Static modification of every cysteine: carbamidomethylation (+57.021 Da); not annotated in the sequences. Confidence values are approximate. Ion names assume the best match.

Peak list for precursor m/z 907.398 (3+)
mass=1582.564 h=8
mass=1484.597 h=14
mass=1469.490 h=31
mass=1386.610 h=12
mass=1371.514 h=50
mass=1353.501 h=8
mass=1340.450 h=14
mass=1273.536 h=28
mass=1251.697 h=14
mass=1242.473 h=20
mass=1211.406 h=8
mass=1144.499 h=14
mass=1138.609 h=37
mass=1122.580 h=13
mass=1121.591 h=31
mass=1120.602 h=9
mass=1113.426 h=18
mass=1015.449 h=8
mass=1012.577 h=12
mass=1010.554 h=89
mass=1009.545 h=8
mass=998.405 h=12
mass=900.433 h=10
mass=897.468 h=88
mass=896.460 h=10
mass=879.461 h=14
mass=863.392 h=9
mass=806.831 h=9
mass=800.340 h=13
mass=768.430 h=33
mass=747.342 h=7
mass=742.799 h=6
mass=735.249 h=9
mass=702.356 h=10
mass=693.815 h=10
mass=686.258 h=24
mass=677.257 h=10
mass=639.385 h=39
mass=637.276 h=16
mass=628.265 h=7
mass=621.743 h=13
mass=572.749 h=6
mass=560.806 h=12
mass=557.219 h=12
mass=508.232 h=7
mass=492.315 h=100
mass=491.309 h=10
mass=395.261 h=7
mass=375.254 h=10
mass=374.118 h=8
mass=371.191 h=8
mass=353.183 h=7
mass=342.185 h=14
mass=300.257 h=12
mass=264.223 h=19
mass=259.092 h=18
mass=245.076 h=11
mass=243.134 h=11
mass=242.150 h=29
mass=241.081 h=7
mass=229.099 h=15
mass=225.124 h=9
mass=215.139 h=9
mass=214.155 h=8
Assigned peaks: 264.223: y(2) +LK(+4.03) | 395.261: y(3) +M | 492.315: y(4) +P | 639.385: y(5) +F | 768.430: y(6) +E | 897.468: y(7) +E | 1010.554: y(8) +L | 1138.609: y(9) +Q | 1251.697: y(10) +L | 375.254: b(3) +K(+4.03)EL | 800.340: b(6) +S(+79.97)EE | 1211.406: b(9) +S(+79.97)ED | 1340.450: b(10) +E | 1469.490: b(11) +E | 735.249: b(11)++ | 1582.564: b(12) +L | 879.461: y(7)-H2O | 1120.602: y(9)-H2O | 1121.591: y(9)-NH3 | 560.806: y(9)-H2O++ | 702.356: b(6)-H3PO4 | 998.405: b(8)-H3PO4 | 1113.426: b(9)-H3PO4 | 557.219: b(9)-H3PO4++ | 1242.473: b(10)-H3PO4 | 621.743: b(10)-H3PO4++ | 1371.514: b(11)-H3PO4 | 686.258: b(11)-H3PO4++ | 1484.597: b(12)-H3PO4 | 742.799: b(12)-H3PO4++ | 806.831: b(13)-H3PO4++ | 214.155: internal LQ-CO | 215.139: internal EL-CO | 225.124: internal EL-H2O | 229.099: internal PM | 241.081: internal EE-H2O | 242.150: internal LQ | 243.134: internal EL | 245.076: internal ED | 259.092: internal EE | 342.185: internal PML | 353.183: internal ELQ-H2O | 371.191: internal ELQ | 374.118: internal EDE
Match: K(+4.03)ELS(+79.97)EES(+79.97)EDEELQLEEFPMLK(+4.03)
Certainty: 99%
Alternative assignments: nothing close
Modifications: a SILAC label on K1, phosphorylation on S4, phosphorylation on S7 and a SILAC label on K21 | Elemental formula: C110H168[2H]8N24O49P2S | Intensity explained: 81% | Taxon: Homo sapiens | Neutral mass: 2719.172 Da

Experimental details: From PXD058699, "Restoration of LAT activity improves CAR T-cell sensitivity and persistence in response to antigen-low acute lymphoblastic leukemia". The origin of the sample is Homo sapiens. The sample: strain: Jurkat (CD22BBz CAR clone) co-incubated with NALM6; material: cells; time: 15 min co-incubation; extract: phosphopeptides (TiO2 and Fe-NTA enrichment); fraction: high pH fraction 5. The sample was digested using trypsin. Instrument: Q Exactive HF-X; fragmentation: HCD.